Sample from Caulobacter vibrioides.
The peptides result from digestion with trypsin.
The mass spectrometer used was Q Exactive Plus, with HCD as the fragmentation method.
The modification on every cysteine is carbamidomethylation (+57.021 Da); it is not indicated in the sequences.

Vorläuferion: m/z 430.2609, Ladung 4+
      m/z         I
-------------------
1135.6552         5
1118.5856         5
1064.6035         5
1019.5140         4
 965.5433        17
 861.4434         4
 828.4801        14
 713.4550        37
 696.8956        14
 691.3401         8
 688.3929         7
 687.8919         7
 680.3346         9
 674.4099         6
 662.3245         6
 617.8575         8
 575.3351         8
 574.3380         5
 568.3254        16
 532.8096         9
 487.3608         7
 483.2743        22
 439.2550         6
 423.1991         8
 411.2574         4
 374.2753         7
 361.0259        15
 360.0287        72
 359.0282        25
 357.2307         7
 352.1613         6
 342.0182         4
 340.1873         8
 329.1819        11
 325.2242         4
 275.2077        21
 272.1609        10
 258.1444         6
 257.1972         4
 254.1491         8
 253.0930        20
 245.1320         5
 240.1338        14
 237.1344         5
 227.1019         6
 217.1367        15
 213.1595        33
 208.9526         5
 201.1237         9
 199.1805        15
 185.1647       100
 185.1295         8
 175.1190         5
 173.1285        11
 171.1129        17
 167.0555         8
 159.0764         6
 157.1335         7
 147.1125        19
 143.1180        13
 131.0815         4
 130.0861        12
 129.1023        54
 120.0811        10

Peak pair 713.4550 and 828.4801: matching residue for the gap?
The spacing comes out at 115.0251. That corresponds to aspartate (D), residue mass 115.0269.

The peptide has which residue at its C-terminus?
Lysine (K)

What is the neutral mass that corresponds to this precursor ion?
It is 1717.014 Da, since (m/z − 1.00728) × 4 gives that value.

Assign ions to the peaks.
y1 +K = 147.1125; y2 +K = 275.2077; y3 +V = 374.2753; y4 +L = 487.3608; y6 +PE = 713.4550; y6++ = 357.2307; y7 +D = 828.4801; y8 +H = 965.5433; y8++ = 483.2743; y9 +V = 1064.6035; y9++ = 532.8096; y10 +A = 1135.6552; y10++ = 568.3254; y11++ +V = 617.8575; y13++ +GT = 696.8956; b2 +VI = 213.1595; y1-H2O = 129.1023; y1-NH3 = 130.0861; y2-H2O = 257.1972; y13-H2O++ = 687.8919; a2 = 185.1647; GT-CO internal = 131.0815; LG-CO internal = 143.1180; GT internal = 159.0764; LG internal = 171.1129; TV-CO internal = 173.1285; TV internal = 201.1237; PE internal = 227.1019; VH internal = 237.1344; GTV-H2O internal = 240.1338; HD internal = 253.0930; LGT-H2O internal = 254.1491; GTV internal = 258.1444; LGT internal = 272.1609; GTVA internal = 329.1819; PEL internal = 340.1873; VHD internal = 352.1613; AVHD internal = 423.1991; PELV internal = 439.2550; y13-H2O++ iso1 = 688.3929

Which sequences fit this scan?
VILGTVAVHDPELVKK
Certainty: 99%